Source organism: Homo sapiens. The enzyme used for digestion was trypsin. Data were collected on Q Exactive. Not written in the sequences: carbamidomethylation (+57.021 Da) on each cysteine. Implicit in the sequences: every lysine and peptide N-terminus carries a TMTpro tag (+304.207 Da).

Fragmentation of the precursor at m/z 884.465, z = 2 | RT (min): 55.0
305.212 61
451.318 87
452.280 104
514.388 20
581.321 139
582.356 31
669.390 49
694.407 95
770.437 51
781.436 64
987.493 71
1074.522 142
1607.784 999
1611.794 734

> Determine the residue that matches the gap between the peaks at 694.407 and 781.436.
The difference is 87.029, which corresponds to serine (S), residue mass 87.032.

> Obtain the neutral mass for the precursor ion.
That works out to 1766.915 Da: (m/z − 1.00728) × 2.

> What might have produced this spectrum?
FELSGCTSMK
Posterior probability: 99%

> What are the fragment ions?
y1: 451.32
y2: 582.36
y3: 669.39
y4: 770.44
y6: 987.49
y7: 1074.52
b1: 452.28
b2: 581.32
b3: 694.41
b4: 781.44
tag ion: 305.21